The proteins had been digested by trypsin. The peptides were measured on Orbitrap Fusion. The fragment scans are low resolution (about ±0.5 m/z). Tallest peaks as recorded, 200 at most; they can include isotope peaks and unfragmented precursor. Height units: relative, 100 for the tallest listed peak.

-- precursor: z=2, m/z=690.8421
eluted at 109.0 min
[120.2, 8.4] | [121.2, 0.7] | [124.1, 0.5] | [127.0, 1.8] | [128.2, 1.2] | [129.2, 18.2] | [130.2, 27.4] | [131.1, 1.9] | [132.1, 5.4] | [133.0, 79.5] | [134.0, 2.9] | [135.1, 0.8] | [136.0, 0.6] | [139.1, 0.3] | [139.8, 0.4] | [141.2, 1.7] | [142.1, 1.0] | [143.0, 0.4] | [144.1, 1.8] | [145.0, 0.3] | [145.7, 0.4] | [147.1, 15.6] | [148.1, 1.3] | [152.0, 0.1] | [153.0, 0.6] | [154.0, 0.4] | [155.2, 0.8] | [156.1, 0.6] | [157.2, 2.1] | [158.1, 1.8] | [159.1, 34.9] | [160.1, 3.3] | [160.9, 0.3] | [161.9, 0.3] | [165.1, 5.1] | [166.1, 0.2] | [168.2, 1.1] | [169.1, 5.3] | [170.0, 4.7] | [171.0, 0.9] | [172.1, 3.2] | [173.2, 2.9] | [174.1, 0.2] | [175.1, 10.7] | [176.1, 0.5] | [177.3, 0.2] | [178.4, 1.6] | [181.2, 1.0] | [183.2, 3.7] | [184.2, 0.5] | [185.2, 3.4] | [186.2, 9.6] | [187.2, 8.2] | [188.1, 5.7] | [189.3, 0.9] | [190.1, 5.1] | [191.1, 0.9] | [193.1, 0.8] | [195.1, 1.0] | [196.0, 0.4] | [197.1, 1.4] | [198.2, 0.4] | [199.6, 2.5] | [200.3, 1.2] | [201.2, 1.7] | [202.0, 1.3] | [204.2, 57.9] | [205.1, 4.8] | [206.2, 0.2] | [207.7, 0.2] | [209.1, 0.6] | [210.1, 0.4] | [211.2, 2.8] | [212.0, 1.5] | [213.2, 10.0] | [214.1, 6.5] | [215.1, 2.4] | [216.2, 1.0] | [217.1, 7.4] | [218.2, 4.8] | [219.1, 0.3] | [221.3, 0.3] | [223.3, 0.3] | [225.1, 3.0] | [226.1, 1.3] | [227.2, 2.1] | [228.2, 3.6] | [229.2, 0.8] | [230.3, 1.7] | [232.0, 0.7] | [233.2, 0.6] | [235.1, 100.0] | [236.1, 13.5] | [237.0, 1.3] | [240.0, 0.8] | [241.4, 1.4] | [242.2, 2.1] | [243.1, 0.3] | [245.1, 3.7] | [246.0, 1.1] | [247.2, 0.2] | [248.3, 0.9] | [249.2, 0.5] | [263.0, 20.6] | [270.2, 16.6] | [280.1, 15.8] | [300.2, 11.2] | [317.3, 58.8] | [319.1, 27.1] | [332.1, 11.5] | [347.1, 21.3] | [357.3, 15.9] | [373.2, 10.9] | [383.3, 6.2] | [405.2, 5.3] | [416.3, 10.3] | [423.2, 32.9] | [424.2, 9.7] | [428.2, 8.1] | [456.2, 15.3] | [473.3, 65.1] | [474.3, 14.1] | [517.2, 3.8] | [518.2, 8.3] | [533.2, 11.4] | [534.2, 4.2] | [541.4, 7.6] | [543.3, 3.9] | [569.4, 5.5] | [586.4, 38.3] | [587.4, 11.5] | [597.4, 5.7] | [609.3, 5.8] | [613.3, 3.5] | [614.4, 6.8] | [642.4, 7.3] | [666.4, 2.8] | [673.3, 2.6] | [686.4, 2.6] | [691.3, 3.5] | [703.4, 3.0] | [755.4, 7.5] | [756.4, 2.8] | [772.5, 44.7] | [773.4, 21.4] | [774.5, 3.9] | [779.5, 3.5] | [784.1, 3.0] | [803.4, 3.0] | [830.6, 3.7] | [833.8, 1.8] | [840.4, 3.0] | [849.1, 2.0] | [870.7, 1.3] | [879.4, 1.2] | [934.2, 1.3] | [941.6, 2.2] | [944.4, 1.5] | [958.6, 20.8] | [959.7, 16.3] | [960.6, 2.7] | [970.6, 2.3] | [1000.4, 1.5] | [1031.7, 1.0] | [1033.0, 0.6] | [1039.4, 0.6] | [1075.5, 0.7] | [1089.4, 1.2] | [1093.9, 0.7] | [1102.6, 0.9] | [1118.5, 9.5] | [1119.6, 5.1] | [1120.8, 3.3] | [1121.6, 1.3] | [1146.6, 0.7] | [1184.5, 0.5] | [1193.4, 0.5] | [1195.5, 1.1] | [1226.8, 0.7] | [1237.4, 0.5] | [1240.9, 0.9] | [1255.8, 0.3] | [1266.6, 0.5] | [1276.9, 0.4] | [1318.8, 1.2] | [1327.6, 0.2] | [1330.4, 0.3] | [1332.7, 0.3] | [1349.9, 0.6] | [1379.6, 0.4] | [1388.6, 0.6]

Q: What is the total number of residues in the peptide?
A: It has 11 residues.

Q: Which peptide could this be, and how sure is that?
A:
* DFC[Carbamidomethyl]WWLGVLGK, 0.99

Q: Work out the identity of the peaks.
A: imm. F = 120.2, y1-18 = 129.2, y1-17 = 130.2, y1 = 147.1, imm. W = 159.1, y2-18 = 186.2, y2 = 204.2, a2 = 235.1, b2-18 = 245.1, b2 = 263.0, y3-17 = 300.2, y3 = 317.3, b3-18 = 405.2, y4 = 416.3, b3 = 423.2, b3 M+1 = 424.2, y5-17 = 456.2, y5 = 473.3, y5 M+1 = 474.3, y6-17 = 569.4, y6 = 586.4, y6 M+1 = 587.4, b4 = 609.3, y7-17 = 755.4, y7-17 M+1 = 756.4, y7 = 772.5, y7 M+1 = 773.4, y8-17 = 941.6, y8 = 958.6, y9 = 1118.5, y9 M+1 = 1119.6

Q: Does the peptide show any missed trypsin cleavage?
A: None present.

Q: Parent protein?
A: Flavin-containing monooxygenase FMO (MSMEI_1641, I7FGZ2), residues 209 to 219.

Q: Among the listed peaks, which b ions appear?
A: b2, b3 and b4.